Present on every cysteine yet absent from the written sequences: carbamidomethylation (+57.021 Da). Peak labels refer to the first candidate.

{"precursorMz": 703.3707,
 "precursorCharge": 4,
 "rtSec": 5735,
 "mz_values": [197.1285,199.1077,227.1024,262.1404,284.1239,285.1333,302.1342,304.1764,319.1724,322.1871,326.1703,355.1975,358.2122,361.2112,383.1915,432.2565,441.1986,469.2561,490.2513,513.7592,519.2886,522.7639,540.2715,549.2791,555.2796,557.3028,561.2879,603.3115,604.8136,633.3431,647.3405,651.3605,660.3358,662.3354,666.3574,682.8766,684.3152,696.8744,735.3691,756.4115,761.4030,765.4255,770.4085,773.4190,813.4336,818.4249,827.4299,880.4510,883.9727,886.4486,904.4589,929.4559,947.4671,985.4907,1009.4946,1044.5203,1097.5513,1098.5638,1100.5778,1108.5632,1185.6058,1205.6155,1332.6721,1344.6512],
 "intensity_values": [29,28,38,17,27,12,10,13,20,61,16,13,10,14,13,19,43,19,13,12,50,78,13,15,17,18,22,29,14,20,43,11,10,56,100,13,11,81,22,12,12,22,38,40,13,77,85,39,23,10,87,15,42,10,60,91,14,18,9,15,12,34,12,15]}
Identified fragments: 262.1404 (y2), 361.2112 (y3), 490.2513 (y4), 561.2879 (y5), 662.3354 (y6), 761.4030 (y7), 818.4249 (y8), 947.4671 (y9), 1044.5203 (y10), 522.7639 (y10^2), 322.1871 (b3), 469.2561 (b4), 1097.5513 (b10), 549.2791 (b10^2), 647.3405 (b12^2), 696.8744 (b13^2), 770.4085 (b14^2), 827.4299 (b15^2), 883.9727 (b16^2), 1332.6721 (b25^2), 929.4559 (y9-H2O), 513.7592 (y10-H2O^2), 304.1764 (b3-H2O), 651.3605 (b6-H2O), 540.2715 (b10-H2O^2), 197.1285 (internal PV), 199.1077 (internal PE-CO), 227.1024 (internal PE), 284.1239 (internal PEG), 285.1333 (internal HF), 302.1342 (internal TAE), 383.1915 (internal PEGV), 555.2796 (internal PEGVTA), 1098.5638 (b10 M+1)
Proposed sequence: AIHFSLGFSHPVVFNLPEGVTAEVDK (95%)
Modifications: none | Elemental formula: C131H196N32O37 | Precursor mass error: +3.5 ppm | Matched intensity: 58% | Cleavages seen: 17 of 25 | Taxon: Myxococcus xanthus | Observed mass: 2809.454 Da | Stretches of unproven order: A1-H3, S5-H10, P11-V12

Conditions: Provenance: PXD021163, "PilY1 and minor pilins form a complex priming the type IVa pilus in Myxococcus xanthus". Sampled organism(s): Myxococcus xanthus DK 1622. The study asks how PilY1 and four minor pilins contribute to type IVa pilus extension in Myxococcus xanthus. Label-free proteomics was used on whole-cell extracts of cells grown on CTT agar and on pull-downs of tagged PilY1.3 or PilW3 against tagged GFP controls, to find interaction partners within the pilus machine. Conditions of this sample: strain: DK1622 derivative. Enzyme used for proteolysis: trypsin. Analysis was carried out on Q Exactive.